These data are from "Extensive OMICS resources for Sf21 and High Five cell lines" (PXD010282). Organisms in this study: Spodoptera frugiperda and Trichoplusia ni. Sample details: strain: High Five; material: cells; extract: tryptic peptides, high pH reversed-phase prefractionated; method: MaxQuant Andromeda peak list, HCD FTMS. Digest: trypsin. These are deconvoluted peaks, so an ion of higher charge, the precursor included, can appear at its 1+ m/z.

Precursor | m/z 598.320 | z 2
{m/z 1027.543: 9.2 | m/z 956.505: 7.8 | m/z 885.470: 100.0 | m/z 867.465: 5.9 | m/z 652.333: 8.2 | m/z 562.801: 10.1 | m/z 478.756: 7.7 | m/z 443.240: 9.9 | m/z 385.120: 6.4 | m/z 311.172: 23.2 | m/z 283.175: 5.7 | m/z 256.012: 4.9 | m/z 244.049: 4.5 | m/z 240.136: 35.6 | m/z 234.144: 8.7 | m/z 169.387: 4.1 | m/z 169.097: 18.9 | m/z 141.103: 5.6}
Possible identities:
#1 APAAPPKVDDSK (0.90)
Chemical formula: C52H86N14O18; Calculated monoisotopic mass: 1194.6245 Da; Matched intensity: 93%; Observed mass: 1194.625 Da
Peaks accounted for: 885.470 is y8 | 240.136 is b3 | 311.172 is b4 | 169.097 is b2 | 562.801 is y11(2+) | 443.240 is y8(2+) | 1027.543 is y10 | 234.144 is y2 | 652.333 is int PPKVDD | 956.505 is y9 | 478.756 is y9(2+) | 867.465 is y8-H2O | 283.175 is a4 | 141.103 is a2